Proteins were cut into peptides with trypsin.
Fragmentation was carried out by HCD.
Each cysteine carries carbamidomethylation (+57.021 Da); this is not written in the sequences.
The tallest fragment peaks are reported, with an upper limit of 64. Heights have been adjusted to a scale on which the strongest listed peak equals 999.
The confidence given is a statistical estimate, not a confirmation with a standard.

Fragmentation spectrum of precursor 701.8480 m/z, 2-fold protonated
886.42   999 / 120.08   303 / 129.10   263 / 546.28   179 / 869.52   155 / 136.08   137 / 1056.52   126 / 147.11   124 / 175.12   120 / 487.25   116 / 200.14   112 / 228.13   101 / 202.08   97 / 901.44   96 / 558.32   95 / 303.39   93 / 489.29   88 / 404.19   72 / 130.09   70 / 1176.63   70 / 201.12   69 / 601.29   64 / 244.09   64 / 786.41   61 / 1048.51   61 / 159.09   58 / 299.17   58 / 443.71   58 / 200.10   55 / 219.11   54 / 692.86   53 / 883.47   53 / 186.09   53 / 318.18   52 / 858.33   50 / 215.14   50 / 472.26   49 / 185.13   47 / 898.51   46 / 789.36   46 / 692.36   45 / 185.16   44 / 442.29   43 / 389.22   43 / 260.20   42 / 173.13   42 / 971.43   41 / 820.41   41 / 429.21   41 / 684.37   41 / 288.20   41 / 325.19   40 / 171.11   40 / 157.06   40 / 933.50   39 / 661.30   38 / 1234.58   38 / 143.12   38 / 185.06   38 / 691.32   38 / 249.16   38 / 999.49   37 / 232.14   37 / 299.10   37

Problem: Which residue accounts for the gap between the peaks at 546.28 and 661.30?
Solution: It works out to 115.02, which fits aspartate (D) (residue mass 115.03).

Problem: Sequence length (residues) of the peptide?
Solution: Its length is 14 residues.

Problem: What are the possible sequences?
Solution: FAQGLPGADGAWGR 0.99

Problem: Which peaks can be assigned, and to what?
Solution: 175.12 = y1, 232.14 = y2, 546.28 = y5, 661.30 = y6, 789.36 = y8, 886.42 = y9, 443.71 = y9++, 999.49 = y10, 1056.52 = y11, 219.11 = b2, 404.19 = b4, 244.09 = GAD internal, 299.17 = QGL internal, 325.19 = GLPG internal, 120.08 = F immonium, 159.09 = W immonium
Looks chimeric with: SNNCM[Oxidation]VM[Oxidation]WFDGKNPNEK (3+, m/z 701.63): 147.11 = y1, 202.08 = b2, 487.25 = y4, 601.29 = y5, 786.41 = y7, 901.44 = y8, 1048.51 = y9, 1234.58 = y10